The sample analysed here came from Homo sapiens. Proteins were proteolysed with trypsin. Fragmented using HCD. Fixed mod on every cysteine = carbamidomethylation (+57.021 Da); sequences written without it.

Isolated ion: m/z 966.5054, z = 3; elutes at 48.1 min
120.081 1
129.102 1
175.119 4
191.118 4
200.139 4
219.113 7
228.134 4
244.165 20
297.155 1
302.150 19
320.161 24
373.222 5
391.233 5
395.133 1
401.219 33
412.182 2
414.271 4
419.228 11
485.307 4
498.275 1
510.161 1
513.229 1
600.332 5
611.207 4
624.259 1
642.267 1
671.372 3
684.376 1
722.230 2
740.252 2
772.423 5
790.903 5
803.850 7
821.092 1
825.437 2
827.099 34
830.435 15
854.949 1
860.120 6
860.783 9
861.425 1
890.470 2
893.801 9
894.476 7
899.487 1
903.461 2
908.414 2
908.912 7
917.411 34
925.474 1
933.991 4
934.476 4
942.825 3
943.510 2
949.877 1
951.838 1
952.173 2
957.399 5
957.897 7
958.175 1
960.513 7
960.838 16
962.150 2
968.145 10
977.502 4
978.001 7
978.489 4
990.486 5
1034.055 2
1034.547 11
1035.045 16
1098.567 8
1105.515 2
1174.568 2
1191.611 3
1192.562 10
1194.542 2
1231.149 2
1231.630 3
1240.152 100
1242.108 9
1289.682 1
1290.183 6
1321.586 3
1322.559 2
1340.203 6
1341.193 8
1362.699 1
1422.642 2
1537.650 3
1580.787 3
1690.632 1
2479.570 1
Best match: AFTVPSVELSSAKPSQTSHLPTSLAADR, probability 0.99
Molecular formula: C126H205N35O43; Monoisotopic mass: 2896.4931 Da; Precursor error: +0.5 ppm; Intensity explained: 56%; Bonds covered: 15 of 27; Protein: Uncharacterized protein C19orf44 (C19orf44, Q9H6X5); Location: 260-287; Precursor neutral mass: 2896.494 Da; Order not shown by the fragments: S6-V7, P14-H19, P21-D27
Assigned peaks: 175.119 y1, 830.435 y8, 943.510 y9, 1580.787 y15, 790.903 y15(2+), 854.949 y16(2+), 890.470 y17(2+), 933.991 y18(2+), 977.502 y19(2+), 1034.055 y20(2+), 1098.567 y21(2+), 1191.611 y23(2+), 1240.152 y24(2+), 1289.682 y25(2+), 860.120 y25(3+), 1340.203 y26(2+), 893.801 y26(3+), 942.825 y27(3+), 219.113 b2, 320.161 b3, 419.228 b4, 978.001 b19(2+), 1034.547 b20(2+), 925.474 y18-17(2+), 1231.149 y24-18(2+), 1231.630 y24-17(2+), 302.150 b3-18, 401.219 b4-18, 498.275 b5-18, 684.376 b7-18, 191.118 a2, 391.233 a4, 960.513 precursor-18(3+), 960.838 precursor-17(3+), 200.139 AK internal, 120.081 F immonium, 1035.045 b20(2+)+i